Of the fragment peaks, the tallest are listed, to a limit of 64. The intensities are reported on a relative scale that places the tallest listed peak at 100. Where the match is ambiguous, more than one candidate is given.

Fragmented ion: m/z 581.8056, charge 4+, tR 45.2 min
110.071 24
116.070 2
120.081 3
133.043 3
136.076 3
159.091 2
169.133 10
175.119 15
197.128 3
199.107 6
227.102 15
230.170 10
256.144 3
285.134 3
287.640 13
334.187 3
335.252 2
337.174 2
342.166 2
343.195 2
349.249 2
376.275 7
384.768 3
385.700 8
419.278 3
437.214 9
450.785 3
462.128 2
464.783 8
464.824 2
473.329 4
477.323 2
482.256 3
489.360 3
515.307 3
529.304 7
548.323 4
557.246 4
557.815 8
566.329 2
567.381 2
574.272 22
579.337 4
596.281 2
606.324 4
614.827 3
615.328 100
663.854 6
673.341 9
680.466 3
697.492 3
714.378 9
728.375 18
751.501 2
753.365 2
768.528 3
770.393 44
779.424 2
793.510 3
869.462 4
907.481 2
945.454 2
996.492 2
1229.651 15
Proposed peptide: (tmt)-RVVIAC(cam)EGDPEVPVHFDR
Estimated probability: 0.99
Mods: a TMT 6/10/11-plex tag on the N-terminus and carbamidomethylation on C6
Monoisotopic mass: 2323.1946 Da
Matched intensity: 83%
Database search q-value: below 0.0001
Neutral mass: 2323.193 Da
Order not shown by the fragments: R1-I4, F16-D17
What each peak is:
110.071: H immonium
120.081: F immonium
133.043: C(cam) immonium
169.133: internal VP-CO
175.119: y1+
197.128: internal VP
199.107: internal PE-CO
227.102: internal PE
230.170: cleaved tag
285.134: internal HF
287.640: y4++
334.187: internal PVH
337.174: y5++
349.249: b4++
384.768: b5++
385.700: y6++
437.214: y3+
462.128: internal C(cam)EGD
464.783: b6++
529.304: b7++
557.246: y4-NH3+
557.815: b8++
567.381: b3-NH3+
574.272: y4+
596.281: internal PVHFD
606.324: b9-H2O++
615.328: b9++
663.854: b10++
673.341: y5+
680.466: b4-NH3+
697.492: b4+
728.375: b11++
751.501: b5-NH3+
753.365: y6-NH3+
768.528: b5+
770.393: y6+
869.462: y7+
1229.651: b9+

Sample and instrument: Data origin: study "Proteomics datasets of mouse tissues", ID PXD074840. Origin (species): Mus musculus. The sample: strain: C57BL/6N; sex: male and female mixed in TMT set. Digest: trypsin. Fragmentation was carried out by HCD, with Orbitrap Exploris 240 as the instrument.